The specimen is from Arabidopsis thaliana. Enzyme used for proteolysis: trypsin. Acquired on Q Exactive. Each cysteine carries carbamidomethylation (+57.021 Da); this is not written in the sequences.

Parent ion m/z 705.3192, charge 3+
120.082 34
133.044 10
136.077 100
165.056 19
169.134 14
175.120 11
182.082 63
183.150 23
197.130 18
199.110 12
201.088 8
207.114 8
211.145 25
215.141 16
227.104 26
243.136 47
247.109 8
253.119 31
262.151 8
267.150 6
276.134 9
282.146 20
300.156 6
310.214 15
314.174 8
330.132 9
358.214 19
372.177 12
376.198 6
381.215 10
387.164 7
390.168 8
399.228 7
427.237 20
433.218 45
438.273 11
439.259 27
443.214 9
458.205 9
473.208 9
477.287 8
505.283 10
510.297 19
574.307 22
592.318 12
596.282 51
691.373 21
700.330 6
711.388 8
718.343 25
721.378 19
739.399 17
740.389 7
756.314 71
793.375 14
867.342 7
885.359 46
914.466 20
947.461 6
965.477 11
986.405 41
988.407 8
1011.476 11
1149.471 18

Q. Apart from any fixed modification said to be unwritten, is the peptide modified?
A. No modification to report.

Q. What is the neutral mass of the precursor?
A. The calculation (m/z − 1.00728) × 3 returns 2112.936 Da.

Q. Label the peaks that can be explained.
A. y1 +R 175.120, y2 +S 262.151, y3 +N 376.198, y4 +G 433.218, y5 +Y 596.282, y6 +C 756.314, y7 +E 885.359, y8 +T 986.405, y9 +Y 1149.471, b2 +PL 211.145, b3 +F 358.214, b4 +F 505.283, b5 +S 592.318, b8 +FPE 965.477, y7-H2O 867.342, b5-H2O 574.307, b6-H2O 721.378, a2 183.150, a4 477.287, internal-PE-CO 199.110, internal-PE 227.104, internal-PEY 390.168, immonium F 120.082, immonium C(cam) 133.044, immonium Y 136.077

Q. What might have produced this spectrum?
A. PLFFSFPEYTECYGNSR (prob. 99%)

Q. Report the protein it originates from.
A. Alpha-xylosidase 1 (XYL1, Q9S7Y7), residues 672 to 688; number of other genes with the same peptide: 1.

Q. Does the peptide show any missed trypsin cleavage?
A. Count: 0.

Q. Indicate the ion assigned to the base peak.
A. m/z 136.077 is labelled immonium Y, which refers to the immonium ion of tyrosine.